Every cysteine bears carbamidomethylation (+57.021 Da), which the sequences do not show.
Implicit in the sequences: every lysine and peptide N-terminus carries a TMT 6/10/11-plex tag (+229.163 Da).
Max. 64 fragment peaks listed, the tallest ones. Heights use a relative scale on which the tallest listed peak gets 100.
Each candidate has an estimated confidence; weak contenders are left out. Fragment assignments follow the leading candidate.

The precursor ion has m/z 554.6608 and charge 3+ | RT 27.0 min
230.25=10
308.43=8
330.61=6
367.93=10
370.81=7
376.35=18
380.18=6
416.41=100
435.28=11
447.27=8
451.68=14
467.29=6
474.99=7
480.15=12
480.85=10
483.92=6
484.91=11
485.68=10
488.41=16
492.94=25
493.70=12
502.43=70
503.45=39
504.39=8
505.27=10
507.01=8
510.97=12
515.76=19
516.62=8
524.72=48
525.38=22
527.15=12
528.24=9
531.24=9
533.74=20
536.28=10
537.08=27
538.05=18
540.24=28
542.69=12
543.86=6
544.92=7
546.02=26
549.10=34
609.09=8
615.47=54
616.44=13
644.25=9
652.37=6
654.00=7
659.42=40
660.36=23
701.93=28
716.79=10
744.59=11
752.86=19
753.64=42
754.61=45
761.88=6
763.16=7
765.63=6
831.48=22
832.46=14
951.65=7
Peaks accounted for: 376.35 is y1, 416.41 is y6(2+) or b3(2+), 451.68 is b4(2+), 502.43 is b5(2+), 505.27 is y2, 549.10 is parent-H2O(3+), 652.37 is y8(2+), 659.42 is y4, 831.48 is y6 or b3
Ranked matches: {"EKDATPGEK": "firm, 99%"}
Formula: C64[13C]12H127N14[15N]3O23
Mass error: +0.1 ppm
Matched intensity: 27%
Bond coverage: 5 of 8
Protein match: DNA excision repair protein ERCC-6-like (ERCC6L, Q2NKX8)
Organism: Homo sapiens
Neutral mass: 1660.961 Da
Stretches of unproven order: K2-A4, P6-G7

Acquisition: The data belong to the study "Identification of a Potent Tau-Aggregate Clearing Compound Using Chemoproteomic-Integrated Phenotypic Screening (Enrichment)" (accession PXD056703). Source species: Homo sapiens. The proteins were cleaved with trypsin. MS/MS on Orbitrap Fusion Lumos, fragmentation by CID. MS2 resolution: low (0.5 m/z tolerance).